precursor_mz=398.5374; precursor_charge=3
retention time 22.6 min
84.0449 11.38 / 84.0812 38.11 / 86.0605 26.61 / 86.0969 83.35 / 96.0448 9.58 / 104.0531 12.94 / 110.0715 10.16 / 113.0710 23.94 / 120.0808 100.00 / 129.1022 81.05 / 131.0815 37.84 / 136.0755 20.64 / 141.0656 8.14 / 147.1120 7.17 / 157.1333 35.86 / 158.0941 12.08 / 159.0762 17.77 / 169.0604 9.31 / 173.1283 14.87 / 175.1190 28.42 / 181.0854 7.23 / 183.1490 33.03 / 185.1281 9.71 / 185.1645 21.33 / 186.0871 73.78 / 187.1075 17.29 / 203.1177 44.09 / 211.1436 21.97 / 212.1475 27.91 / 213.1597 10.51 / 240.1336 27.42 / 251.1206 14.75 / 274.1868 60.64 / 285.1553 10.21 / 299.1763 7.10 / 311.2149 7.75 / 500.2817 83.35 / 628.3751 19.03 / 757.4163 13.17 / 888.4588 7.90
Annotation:
84.04	immonium E-H2O
84.08	immonium K-NH3
104.05	immonium M
120.08	immonium F
131.08	a2
141.07	b2-H2O
158.09	y1-NH3
159.08	b2
175.12	y1
274.19	y2
500.28	y4
628.38	y5
757.42	y6
888.46	y7
Plausible peptides:
* GTFMEKPEVR 0.99
PTMs: none; Elemental formula: C52H84N14O16S; Calculated mass: 1192.5910 Da; Mass error: -0.6 ppm; Explained intensity: 41%; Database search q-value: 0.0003; From protein: GTP cyclohydrolase 1 (folE, A0A0B6ARH6); Protein positions: 194-203; Species: Priestia megaterium; Neutral mass: 1192.590 Da; Stretches of unproven order: G1-T2, P7-E8

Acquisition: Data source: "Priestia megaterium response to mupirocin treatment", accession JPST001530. In terms of species, the sample is from Priestia megaterium NBRC 15308 = ATCC 14581. Sample conditions: strain: NBRC 15308 (ATCC 14581). The enzyme used for digestion was trypsin. Instrument = Q Exactive.